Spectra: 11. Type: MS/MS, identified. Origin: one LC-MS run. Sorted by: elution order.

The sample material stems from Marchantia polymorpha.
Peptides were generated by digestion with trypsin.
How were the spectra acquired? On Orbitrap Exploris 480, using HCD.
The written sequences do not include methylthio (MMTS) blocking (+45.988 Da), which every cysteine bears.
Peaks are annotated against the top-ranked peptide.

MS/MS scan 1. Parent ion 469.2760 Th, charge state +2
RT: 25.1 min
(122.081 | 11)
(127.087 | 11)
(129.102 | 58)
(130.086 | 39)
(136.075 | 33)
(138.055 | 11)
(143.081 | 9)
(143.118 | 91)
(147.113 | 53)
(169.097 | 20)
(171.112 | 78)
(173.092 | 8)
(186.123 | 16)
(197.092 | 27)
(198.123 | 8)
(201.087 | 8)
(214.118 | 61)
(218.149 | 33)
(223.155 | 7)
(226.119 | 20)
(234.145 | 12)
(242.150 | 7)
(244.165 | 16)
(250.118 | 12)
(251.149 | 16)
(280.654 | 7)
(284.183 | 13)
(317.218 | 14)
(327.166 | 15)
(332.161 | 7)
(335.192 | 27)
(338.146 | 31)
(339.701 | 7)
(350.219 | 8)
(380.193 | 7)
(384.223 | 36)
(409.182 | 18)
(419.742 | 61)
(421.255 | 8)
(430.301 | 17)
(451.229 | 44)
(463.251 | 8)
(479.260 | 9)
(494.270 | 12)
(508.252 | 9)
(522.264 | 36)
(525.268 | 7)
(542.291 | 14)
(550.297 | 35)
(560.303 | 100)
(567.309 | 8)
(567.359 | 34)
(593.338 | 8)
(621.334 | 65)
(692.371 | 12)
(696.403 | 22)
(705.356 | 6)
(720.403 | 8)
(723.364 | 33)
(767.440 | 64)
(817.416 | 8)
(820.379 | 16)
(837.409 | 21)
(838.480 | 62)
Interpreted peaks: 129.10 is y1-H2O, 130.09 is y1-NH3, 143.08 is internal AA, 143.12 is a2, 147.11 is y1, 171.11 is b2, 173.09 is internal AE-CO, 201.09 is internal AE, 218.15 is y2, 223.16 is internal HL-CO, 242.15 is b3, 251.15 is internal HL, 284.18 is y5++, 317.22 is y3, 338.15 is internal AEH, 339.70 is y6-H2O++, 350.22 is internal HLV, 380.19 is internal EHL, 384.22 is y7++, 409.18 is internal AAEH, 419.74 is y8++, 421.26 is internal HLVA, 430.30 is y4, 451.23 is internal AEHL, 479.26 is internal EHLV, 508.25 is b5, 567.36 is y5, 593.34 is a6, 621.33 is b6, 696.40 is y6, 720.40 is b7, 767.44 is y7, 838.48 is y8
Suggested sequence: VAAEHLVAK [confident, 99%]
Modified residues: none
Monoisotopic mass: 936.5393 Da
Precursor mass error: -1.9 ppm
Bonds covered: 8 of 8
Probably mixed in: VNYPQTSK, 2+, precursor 468.74. Ions: 214.12 is b2, 234.15 is y2, 335.19 is y3, 463.25 is y4, 560.30 is y5, 723.36 is y6, 837.41 is y7

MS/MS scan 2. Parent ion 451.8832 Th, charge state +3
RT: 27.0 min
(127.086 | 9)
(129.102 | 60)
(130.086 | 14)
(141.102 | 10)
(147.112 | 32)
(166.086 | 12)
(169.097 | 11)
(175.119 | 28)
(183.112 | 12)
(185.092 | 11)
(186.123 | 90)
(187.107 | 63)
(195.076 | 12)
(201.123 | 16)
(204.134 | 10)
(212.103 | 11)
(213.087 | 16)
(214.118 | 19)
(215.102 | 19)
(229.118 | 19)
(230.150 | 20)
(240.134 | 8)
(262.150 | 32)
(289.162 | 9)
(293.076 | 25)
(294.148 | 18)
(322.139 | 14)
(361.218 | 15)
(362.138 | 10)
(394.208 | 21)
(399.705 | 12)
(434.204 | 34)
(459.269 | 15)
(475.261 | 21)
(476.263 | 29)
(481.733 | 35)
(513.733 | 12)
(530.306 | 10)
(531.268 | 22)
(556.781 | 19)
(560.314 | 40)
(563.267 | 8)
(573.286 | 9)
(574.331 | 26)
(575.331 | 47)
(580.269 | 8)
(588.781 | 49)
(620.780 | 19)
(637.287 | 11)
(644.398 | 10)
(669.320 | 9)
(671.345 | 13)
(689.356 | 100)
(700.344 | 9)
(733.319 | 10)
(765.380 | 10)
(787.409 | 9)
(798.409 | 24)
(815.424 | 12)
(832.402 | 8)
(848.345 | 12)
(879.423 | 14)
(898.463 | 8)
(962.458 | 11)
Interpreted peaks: 129.10 is y1-H2O, 130.09 is y1-NH3, 147.11 is y1, 201.12 is a2, 229.12 is b2, 230.15 is y2-CH4SO, 294.15 is y2, 481.73 is y8-CH4SO++, 513.73 is y8++, 531.27 is y9-CH4SO++, 563.27 is y9++, 573.29 is y5-CH4SO, 588.78 is y10-CH4SO++, 620.78 is y10++, 637.29 is y5, 765.38 is y6, 815.42 is y7-CH4SO, 879.42 is y7, 962.46 is y8-CH4SO
Suggested sequence: IDVM[Oxidation]NKDEVM[Oxidation]K [fairly confident, 90%]
Modified residues: oxidation on M4 and oxidation on M10
Monoisotopic mass: 1352.6316 Da
Precursor mass error: -2.8 ppm
Bonds covered: 8 of 10
Probably mixed in: NPDVNVSR, 2+, precursor 450.73. Ions: 175.12 is y1, 212.10 is b2, 262.15 is y2, 361.22 is y3, 475.26 is y4, 574.33 is y5, 689.36 is y6

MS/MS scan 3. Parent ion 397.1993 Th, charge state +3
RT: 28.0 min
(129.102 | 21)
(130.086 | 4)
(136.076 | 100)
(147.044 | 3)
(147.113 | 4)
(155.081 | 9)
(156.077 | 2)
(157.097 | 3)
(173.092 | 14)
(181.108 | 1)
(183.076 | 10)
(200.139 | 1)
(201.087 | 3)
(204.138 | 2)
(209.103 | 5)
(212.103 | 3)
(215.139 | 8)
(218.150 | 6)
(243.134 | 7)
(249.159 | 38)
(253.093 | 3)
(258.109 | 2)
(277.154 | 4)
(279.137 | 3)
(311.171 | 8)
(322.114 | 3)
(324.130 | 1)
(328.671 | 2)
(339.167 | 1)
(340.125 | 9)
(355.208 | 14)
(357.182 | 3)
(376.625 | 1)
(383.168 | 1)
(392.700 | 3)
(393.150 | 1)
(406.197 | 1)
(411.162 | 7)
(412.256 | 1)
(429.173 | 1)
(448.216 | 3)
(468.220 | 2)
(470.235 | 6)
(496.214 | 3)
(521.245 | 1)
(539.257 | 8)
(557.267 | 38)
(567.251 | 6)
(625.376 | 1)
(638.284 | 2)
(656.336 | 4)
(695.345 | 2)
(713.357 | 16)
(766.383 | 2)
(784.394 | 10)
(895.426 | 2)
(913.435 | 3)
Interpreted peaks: 129.10 is y1-H2O, 130.09 is y1-NH3, 136.08 is imm Y, 147.11 is y1, 157.10 is internal GV, 173.09 is internal EA-CO, 181.11 is internal HA-CO, 183.08 is internal EA-H2O, 200.14 is y2-H2O, 201.09 is internal EA, 209.10 is internal HA, 215.14 is internal IE-CO, 218.15 is y2, 243.13 is internal IE, 249.16 is a2, 253.09 is internal DH, 258.11 is internal EAG, 277.15 is b2, 279.14 is y5++, 322.11 is internal SDH-H2O, 324.13 is internal DHA, 328.67 is y6++, 340.13 is internal SDH, 355.21 is y3, 357.18 is y7++, 392.70 is y8++, 406.20 is b3, 411.16 is internal SDHA, 448.22 is y9-H2O++, 470.24 is y4, 539.26 is y5-H2O, 557.27 is y5, 656.34 is y6, 695.35 is y7-H2O, 713.36 is y7, 766.38 is y8-H2O, 784.39 is y8, 895.43 is y9-H2O, 913.44 is y9
Suggested sequence: YIEAGVSDHAK [confident, 99%]
Modified residues: none
Monoisotopic mass: 1188.5775 Da
Precursor mass error: -1.2 ppm
Bonds covered: 9 of 10

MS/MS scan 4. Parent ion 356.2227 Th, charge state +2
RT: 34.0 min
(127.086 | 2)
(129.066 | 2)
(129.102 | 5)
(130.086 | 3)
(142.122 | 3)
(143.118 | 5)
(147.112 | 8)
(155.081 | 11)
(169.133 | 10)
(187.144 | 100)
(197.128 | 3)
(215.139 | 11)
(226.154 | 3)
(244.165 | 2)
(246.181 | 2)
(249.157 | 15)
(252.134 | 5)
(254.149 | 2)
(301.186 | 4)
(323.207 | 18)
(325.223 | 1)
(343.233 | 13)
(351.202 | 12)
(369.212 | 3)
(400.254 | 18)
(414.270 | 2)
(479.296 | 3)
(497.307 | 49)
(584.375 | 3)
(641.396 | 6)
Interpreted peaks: 127.09 is internal PG-CO, 129.10 is y1-H2O, 130.09 is y1-NH3, 147.11 is y1, 155.08 is internal PG, 187.14 is a2, 197.13 is b2-H2O, 215.14 is b2, 246.18 is y2, 249.16 is y5++, 252.13 is internal PGP, 254.15 is internal GPV, 325.22 is y3-H2O, 343.23 is y3, 351.20 is b4-H2O, 369.21 is b4, 400.25 is y4, 497.31 is y5
Suggested sequence: TLPGPVK [confident, 99%]
Modified residues: none
Monoisotopic mass: 710.4327 Da
Precursor mass error: -2.6 ppm
Bonds covered: 5 of 6

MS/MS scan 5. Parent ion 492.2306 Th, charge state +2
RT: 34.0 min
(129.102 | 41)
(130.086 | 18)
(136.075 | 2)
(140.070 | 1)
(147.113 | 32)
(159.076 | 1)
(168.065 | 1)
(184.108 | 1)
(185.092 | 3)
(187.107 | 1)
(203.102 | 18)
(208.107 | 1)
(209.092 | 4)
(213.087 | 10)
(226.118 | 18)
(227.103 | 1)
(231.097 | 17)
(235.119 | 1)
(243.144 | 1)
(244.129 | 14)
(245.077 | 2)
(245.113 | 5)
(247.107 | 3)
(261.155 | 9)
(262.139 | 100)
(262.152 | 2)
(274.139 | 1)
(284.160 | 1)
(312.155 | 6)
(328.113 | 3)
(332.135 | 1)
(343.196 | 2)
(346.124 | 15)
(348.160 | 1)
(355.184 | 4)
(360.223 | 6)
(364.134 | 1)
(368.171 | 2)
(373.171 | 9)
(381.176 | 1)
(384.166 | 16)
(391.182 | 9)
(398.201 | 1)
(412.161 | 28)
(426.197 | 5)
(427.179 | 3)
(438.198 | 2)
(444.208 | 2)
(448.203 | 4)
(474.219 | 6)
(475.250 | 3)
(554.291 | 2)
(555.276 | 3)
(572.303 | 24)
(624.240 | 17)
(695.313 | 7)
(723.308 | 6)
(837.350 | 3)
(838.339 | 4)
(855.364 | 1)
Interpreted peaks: 129.10 is y1-H2O, 130.09 is y1-NH3, 136.08 is imm Y, 147.11 is y1, 243.14 is y2-H2O, 244.13 is y2-NH3, 247.11 is a2, 261.16 is y2, 312.16 is internal PDV, 343.20 is y3-NH3, 355.18 is y6++, 360.22 is y3, 384.17 is a3, 412.16 is b3, 426.20 is internal PDVN, 475.25 is y4, 554.29 is y5-H2O, 555.28 is y5-NH3, 572.30 is y5, 624.24 is b5, 695.31 is a6, 723.31 is b6, 837.35 is b7
Suggested sequence: [Gln->pyro-Glu]-QYHPDVNK [confident, 99%]
Modified residues: cyclisation to pyroglutamate on the N-terminus
Monoisotopic mass: 982.4508 Da
Precursor mass error: -4.3 ppm
Bonds covered: 6 of 7

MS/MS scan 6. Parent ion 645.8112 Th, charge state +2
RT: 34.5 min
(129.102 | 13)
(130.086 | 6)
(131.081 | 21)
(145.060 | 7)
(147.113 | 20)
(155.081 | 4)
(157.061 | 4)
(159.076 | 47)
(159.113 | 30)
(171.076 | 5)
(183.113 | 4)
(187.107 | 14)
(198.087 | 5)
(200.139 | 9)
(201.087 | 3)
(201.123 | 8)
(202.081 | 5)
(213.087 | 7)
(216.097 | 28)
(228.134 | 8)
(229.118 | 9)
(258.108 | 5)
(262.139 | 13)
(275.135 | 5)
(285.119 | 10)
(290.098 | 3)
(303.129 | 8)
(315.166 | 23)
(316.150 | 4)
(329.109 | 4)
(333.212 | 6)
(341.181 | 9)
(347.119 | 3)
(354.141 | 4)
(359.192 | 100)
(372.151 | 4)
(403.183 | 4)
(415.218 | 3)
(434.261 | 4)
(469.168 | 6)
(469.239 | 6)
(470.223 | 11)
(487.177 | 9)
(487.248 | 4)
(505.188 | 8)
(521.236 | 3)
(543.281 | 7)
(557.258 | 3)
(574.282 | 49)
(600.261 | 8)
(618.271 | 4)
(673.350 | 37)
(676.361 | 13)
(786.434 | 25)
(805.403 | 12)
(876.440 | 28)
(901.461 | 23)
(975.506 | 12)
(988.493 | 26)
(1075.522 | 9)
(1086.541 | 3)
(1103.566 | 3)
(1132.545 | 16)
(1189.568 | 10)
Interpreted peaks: 129.10 is y1-H2O, 130.09 is y1-NH3, 131.08 is a2, 145.06 is internal GS, 147.11 is y1, 159.08 is b2, 159.11 is internal VS-CO, 187.11 is internal VS, 198.09 is b3-H2O, 201.12 is internal DL-CO, 202.08 is internal GGS, 213.09 is internal PD, 216.10 is b3, 229.12 is internal DL, 262.14 is y2, 275.14 is a4, 285.12 is b4-H2O, 290.10 is internal SSD, 303.13 is b4, 315.17 is internal VSQ, 316.15 is internal SDL, 341.18 is y3-H2O, 347.12 is internal GSSD, 359.19 is y3, 372.15 is b5-H2O, 403.18 is internal SSDL, 415.22 is internal SDLV, 469.24 is y4-H2O, 470.22 is y4-NH3, 487.18 is b6-H2O, 487.25 is y4, 505.19 is b6, 557.26 is y5-NH3, 574.28 is y5, 600.26 is b7-H2O, 618.27 is b7, 673.35 is y6, 786.43 is y7, 901.46 is y8, 988.49 is y9, 1075.52 is y10, 1132.55 is y11, 1189.57 is y12
Suggested sequence: TGGSSDLVSQPDK [confident, 99%]
Modified residues: none
Monoisotopic mass: 1289.6099 Da
Precursor mass error: -1.6 ppm
Bonds covered: 12 of 12

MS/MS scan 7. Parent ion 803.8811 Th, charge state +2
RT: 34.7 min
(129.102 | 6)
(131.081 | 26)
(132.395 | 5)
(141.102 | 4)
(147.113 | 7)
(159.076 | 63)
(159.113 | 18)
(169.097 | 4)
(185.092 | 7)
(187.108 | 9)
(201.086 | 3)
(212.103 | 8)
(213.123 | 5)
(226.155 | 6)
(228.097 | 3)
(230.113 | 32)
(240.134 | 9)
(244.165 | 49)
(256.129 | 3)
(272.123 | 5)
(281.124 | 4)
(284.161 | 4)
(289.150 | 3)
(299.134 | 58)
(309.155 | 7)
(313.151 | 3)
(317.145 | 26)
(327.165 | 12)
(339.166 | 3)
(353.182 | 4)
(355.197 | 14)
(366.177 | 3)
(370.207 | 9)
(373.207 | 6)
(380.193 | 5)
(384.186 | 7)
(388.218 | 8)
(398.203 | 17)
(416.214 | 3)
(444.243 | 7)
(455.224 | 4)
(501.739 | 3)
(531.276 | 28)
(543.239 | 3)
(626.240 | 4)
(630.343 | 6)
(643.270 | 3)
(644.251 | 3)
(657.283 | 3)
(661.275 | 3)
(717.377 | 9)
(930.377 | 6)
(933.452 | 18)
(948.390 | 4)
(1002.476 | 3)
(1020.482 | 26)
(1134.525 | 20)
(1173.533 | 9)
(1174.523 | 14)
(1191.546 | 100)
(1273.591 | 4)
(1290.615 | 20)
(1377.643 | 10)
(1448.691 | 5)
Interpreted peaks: 129.10 is y1-H2O, 131.08 is a2, 147.11 is y1, 159.08 is b2, 159.11 is internal SV-CO, 169.10 is internal SV-H2O, 187.11 is internal SV, 201.09 is internal AE, 212.10 is b3-H2O, 226.16 is y2-H2O, 230.11 is b3, 244.17 is y2, 289.15 is a4, 299.13 is b4-H2O, 317.15 is b4, 355.20 is y3-H2O, 373.21 is y3, 388.22 is a5, 398.20 is b5-H2O, 416.21 is b5, 444.24 is y4, 455.22 is b6-H2O, 501.74 is y10-H2O++, 531.28 is y5, 630.34 is y6, 657.28 is b8-NH3, 717.38 is y7, 933.45 is y9, 1002.48 is y10-H2O, 1020.48 is y10, 1134.53 is y11, 1173.53 is y12-H2O, 1174.52 is y12-NH3, 1191.55 is y12, 1273.59 is y13-NH3, 1290.62 is y13, 1377.64 is y14, 1448.69 is y15
Suggested sequence: SAASVGNSESSVSAEPK [confident, 99%]
Modified residues: none
Monoisotopic mass: 1605.7482 Da
Precursor mass error: -0.3 ppm
Bonds covered: 14 of 16

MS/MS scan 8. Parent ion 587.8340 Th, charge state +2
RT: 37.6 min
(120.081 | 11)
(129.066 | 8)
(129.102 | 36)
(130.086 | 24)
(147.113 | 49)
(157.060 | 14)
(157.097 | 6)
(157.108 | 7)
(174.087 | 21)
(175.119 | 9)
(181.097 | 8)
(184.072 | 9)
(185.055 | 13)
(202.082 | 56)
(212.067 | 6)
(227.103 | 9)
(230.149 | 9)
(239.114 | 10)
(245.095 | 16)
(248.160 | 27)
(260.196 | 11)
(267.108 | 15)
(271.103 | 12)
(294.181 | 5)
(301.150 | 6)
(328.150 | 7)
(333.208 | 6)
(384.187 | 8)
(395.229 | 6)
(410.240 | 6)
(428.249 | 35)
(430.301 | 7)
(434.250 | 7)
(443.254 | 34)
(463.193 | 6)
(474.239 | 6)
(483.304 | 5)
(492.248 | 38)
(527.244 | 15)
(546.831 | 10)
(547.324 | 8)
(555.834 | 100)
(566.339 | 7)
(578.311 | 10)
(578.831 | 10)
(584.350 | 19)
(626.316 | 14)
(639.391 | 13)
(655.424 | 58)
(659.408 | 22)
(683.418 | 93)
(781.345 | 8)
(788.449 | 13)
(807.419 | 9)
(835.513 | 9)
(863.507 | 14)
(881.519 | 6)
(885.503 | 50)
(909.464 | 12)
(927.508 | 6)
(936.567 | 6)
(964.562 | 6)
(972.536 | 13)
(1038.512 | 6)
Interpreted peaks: 129.10 is y1-H2O, 130.09 is y1-NH3, 147.11 is y1, 230.15 is y2-H2O, 248.16 is y2, 333.21 is b6-H2O++, 428.25 is y4-CH4SO, 474.24 is y4-H2O, 483.30 is b4, 492.25 is y4, 555.83 is precursor-CH4SO++, 566.34 is b5-H2O, 578.83 is precursor-H2O++, 584.35 is b5, 655.42 is a6, 683.42 is b6, 863.51 is b8-CH4SO, 927.51 is b8, 964.56 is b9-CH4SO
Suggested sequence: RNLVTVPM[Oxidation]TK [confident, 99%]
Modified residues: oxidation on M8
Monoisotopic mass: 1173.6540 Da
Precursor mass error: -0.5 ppm
Bonds covered: 5 of 9
Probably mixed in: HETANIDTFK, 2+, precursor 588.29. Ions: 267.11 is b2, 294.18 is y2, 395.23 is y3, 781.35 is b7, 909.46 is y8, 1038.51 is y9

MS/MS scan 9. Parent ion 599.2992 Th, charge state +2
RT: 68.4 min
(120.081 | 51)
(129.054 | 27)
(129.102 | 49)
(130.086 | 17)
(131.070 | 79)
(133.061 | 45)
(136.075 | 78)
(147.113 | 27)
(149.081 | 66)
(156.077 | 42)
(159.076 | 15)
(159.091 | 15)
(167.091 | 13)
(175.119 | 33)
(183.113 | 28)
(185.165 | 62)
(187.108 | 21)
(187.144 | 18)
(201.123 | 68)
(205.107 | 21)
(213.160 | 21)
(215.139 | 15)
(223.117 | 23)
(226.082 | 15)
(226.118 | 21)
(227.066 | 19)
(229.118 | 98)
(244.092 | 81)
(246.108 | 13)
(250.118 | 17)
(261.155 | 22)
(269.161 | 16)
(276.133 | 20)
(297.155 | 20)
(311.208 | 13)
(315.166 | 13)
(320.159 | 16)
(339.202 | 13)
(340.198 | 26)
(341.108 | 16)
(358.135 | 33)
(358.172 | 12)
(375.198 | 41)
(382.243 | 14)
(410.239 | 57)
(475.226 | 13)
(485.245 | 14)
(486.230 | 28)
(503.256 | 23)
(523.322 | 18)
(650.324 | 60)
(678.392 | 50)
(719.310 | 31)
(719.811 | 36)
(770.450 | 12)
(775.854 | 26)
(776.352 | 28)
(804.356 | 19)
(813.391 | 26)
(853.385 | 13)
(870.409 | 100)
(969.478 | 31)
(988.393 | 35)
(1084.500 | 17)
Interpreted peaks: 120.08 is imm F, 129.10 is y1-H2O, 130.09 is y1-NH3, 136.08 is imm Y, 147.11 is y1, 201.12 is a2, 229.12 is b2, 261.16 is y2, 320.16 is internal VGY, 358.17 is y3-NH3, 375.20 is y3, 485.25 is y8++, 486.23 is y4-NH3, 503.26 is y4, 650.32 is y5, 813.39 is y6, 853.39 is y7-NH3, 870.41 is y7, 969.48 is y8, 1084.50 is y9
Suggested sequence: LDVGYFQNNK [confident, 99%]
Modified residues: none
Monoisotopic mass: 1196.5826 Da
Precursor mass error: +1.1 ppm
Bonds covered: 9 of 9

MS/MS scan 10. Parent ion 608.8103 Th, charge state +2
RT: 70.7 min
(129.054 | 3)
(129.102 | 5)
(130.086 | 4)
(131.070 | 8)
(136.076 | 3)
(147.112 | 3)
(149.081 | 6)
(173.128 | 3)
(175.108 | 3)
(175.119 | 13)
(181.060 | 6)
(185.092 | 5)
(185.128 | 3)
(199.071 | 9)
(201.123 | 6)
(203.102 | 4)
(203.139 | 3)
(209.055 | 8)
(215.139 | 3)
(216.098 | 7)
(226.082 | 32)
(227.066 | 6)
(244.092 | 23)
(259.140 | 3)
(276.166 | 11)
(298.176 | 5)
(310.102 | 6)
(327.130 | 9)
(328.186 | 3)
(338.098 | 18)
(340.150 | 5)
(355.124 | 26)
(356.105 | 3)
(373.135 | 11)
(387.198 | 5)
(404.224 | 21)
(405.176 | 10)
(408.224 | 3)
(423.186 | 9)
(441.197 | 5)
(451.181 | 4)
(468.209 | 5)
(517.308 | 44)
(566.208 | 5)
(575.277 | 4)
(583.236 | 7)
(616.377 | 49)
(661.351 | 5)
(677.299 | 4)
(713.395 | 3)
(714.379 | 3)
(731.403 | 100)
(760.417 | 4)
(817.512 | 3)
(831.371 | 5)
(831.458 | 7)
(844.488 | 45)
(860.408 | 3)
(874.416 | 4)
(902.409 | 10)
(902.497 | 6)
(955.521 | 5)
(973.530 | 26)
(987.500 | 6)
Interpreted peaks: 175.12 is y1, 216.10 is a2, 226.08 is b2-H2O, 227.07 is b2-NH3, 244.09 is b2, 259.14 is y2-NH3, 276.17 is y2, 328.19 is internal LDV, 355.12 is b3-H2O, 356.11 is b3-NH3, 373.14 is b3, 387.20 is y3-NH3, 404.22 is y3, 468.21 is b4-H2O, 517.31 is y4, 583.24 is b5-H2O, 616.38 is y5, 713.40 is y6-H2O, 714.38 is y6-NH3, 731.40 is y6, 844.49 is y7, 955.52 is y8-H2O, 973.53 is y8
Suggested sequence: ENELDVLQTR [confident, 99%]
Modified residues: none
Monoisotopic mass: 1215.6095 Da
Precursor mass error: -2.9 ppm
Bonds covered: 8 of 9
Probably mixed in: TTLAAVSDALQK, 2+, precursor 609.34. Ions: 147.11 is y1, 203.10 is b2, 661.35 is y6, 760.42 is y7, 831.46 is y8, 902.50 is y9

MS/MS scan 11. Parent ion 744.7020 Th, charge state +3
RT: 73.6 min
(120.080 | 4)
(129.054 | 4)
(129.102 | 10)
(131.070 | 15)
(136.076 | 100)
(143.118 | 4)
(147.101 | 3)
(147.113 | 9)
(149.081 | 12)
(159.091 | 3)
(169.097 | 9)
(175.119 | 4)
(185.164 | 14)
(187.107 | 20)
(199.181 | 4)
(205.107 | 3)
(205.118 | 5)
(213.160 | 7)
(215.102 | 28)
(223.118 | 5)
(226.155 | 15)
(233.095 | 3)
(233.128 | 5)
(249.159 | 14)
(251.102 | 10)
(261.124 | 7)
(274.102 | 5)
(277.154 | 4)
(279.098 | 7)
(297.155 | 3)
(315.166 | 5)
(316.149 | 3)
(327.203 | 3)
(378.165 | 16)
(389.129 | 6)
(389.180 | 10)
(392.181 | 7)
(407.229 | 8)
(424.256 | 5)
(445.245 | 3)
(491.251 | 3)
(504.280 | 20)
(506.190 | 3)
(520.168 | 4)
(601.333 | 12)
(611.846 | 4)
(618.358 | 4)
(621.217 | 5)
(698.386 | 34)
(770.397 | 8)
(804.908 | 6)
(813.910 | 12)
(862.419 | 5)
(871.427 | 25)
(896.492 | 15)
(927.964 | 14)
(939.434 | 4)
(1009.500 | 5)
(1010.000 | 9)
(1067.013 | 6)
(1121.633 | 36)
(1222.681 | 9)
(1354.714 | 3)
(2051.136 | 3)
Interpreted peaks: 129.10 is y1-H2O, 136.08 is imm Y, 147.11 is y1, 187.11 is a2, 215.10 is b2, 226.16 is internal PK, 233.10 is internal MT, 233.13 is internal PY-CO, 249.16 is internal YL-CO, 251.10 is internal DY-CO, 261.12 is internal PY, 274.10 is internal SGE, 277.15 is internal YL, 279.10 is internal DY, 316.15 is internal LDS, 327.20 is internal TPK, 378.17 is b3, 389.13 is internal DSGE, 392.18 is internal DYL, 407.23 is y3, 424.26 is internal TPKP, 491.25 is b4, 504.28 is y4, 601.33 is y5, 611.85 is y11++, 618.36 is internal PKPTPP, 698.39 is y6, 770.40 is y14++, 804.91 is y15-H2O++, 813.91 is y15++, 862.42 is y16-H2O++, 871.43 is y16++, 896.49 is y8, 927.96 is y17++, 1009.50 is y18++, 1010.00 is y18++ isotope, 1067.01 is y19++, 1121.63 is y10, 1222.68 is y11
Suggested sequence: VDYLDSGEMTPKPTPPPPYK [confident, 99%]
Modified residues: none
Monoisotopic mass: 2231.0820 Da
Precursor mass error: +1.0 ppm
Bonds covered: 14 of 19